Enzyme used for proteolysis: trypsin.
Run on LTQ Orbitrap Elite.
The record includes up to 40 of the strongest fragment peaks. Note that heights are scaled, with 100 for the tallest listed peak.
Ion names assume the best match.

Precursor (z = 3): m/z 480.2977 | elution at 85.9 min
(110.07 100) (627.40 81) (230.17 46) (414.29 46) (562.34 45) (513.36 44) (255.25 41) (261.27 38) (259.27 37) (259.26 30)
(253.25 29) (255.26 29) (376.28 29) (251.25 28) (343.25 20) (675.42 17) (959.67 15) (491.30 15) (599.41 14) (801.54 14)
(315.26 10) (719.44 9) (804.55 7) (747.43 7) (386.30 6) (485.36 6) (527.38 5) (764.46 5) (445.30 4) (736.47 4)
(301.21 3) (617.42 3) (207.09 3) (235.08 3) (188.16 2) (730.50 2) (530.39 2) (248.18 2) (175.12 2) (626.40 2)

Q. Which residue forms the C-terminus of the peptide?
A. Residue: lysine (K).

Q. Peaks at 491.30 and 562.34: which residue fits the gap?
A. Spacing 71.04 -> alanine (A), residue mass 71.04.

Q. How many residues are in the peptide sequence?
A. Length: 9 residues.

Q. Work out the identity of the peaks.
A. 110.07 is imm(H); 230.17 is whole tag; 315.26 is a_1; 343.25 is b_1; 376.28 is y_1; 386.30 is a_2; 414.29 is b_2; 485.36 is a_3; 491.30 is y_2; 513.36 is b_3; 562.34 is y_3; 599.41 is a_4; 627.40 is b_4; 675.42 is y_4; 736.47 is a_5; 747.43 is b_5-NH3; 764.46 is b_5

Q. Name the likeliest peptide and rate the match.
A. [TMT6plex]-LAVNHLADK[TMT6plex]
Probability correct: 0.99
Next best: none

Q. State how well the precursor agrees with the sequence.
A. Theory gives m/z 480.2976; the error is then +0.2 ppm.